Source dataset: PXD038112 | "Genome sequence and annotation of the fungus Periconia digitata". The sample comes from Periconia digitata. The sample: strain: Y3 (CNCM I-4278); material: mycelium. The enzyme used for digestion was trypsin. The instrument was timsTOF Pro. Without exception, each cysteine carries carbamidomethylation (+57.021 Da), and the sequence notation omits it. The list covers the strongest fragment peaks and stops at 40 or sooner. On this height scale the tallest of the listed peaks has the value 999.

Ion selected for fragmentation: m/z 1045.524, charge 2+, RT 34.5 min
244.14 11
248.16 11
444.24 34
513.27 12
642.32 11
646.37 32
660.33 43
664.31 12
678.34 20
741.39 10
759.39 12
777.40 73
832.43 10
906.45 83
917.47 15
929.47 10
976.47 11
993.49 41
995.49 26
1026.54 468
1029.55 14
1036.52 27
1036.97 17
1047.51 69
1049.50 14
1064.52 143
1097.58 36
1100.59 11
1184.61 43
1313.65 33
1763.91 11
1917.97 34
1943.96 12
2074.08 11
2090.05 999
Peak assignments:
* 248.16 = y2
* 513.27 = b6-H2O
* 646.37 = y6
* 660.33 = b7-H2O
* 678.34 = b7
* 777.40 = b8
* 832.43 = y8
* 906.45 = b9
* 993.49 = b10
* 1026.54 = y10
* 1036.52 = prec-H2O++
* 1064.52 = b11
* 1097.58 = y11
* 1184.61 = y12
* 1313.65 = y13
* 1917.97 = y19
* 1943.96 = b20
* 2090.05 = prec
Match: TAALSSFVESAPPGELADVTK [99%]
Formula: C92H148N22O33; Matched intensity: 88%; Cleavages seen: 10 of 20; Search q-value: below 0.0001; Protein: F-actin-capping protein subunit alpha (PDIGIT_LOCUS5241, A0A9W4U9P4); Residues: 4-24; Organism: Periconia digitata; Precursor neutral mass: 2089.033 Da